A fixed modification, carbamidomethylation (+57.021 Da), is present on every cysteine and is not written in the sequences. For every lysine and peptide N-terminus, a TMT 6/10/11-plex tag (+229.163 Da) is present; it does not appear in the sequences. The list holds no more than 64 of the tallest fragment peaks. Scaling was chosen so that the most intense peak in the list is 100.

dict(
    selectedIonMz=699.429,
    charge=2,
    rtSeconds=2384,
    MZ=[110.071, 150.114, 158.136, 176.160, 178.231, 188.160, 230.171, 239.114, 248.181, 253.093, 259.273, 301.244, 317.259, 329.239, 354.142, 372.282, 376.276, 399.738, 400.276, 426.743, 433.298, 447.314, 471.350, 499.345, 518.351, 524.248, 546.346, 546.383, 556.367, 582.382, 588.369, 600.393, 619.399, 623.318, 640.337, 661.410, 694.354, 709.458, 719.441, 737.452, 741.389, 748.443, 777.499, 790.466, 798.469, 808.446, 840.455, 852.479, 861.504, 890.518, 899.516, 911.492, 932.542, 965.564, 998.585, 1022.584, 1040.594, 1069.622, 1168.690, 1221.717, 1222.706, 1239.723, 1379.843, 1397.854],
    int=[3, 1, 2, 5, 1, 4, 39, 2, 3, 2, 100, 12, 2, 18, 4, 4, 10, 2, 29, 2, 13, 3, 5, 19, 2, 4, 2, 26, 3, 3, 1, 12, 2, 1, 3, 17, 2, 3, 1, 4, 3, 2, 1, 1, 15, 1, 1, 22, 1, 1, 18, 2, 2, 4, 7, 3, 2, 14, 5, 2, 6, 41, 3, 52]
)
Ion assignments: 376.28 (y1 +K); 433.30 (y2 +G); 546.38 (y3 +L); 661.41 (y4 +D); 798.47 (y5 +H); 399.74 (y5^2); 899.52 (y6 +T); 998.59 (y7 +V); 1069.62 (y8 +A); 329.24 (b1 +V); 400.28 (b2 +A); 499.35 (b3 +V); 600.39 (b4 +T); 737.45 (b5 +H); 852.48 (b6 +D); 426.74 (b6^2); 965.56 (b7 +L); 1022.58 (b8 +G); 582.38 (b4-18); 719.44 (b5-18); 301.24 (a1); 372.28 (a2); 471.35 (a3); 709.46 (a5); 1397.85 (p); 239.11 (int(TH)); 253.09 (int(HD)); 354.14 (int(THD)); 110.07 (imm(H)); 230.17 (intact tag)
Match: VAVTHDLGK [0.99]
Chemical formula: C57[13C]8H110N14[15N]2O17
Calculated mass: 1396.8444 Da
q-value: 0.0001
Source protein: Putative ABC transporter substrate-binding lipoprotein YhfQ (yhfQ, C0SP94)
Residues: 34-42
Organism: Bacillus subtilis
Observed mass: 1396.843 Da

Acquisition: The sample derives from Bacillus subtilis PY79. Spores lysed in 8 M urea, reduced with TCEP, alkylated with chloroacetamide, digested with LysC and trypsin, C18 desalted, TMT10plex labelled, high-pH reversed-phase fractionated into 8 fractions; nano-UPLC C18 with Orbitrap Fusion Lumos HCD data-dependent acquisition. The sample: strain: PY79; material: mature spores; extract: high pH reversed-phase peptide fraction; fraction: 5. Protease used: trypsin.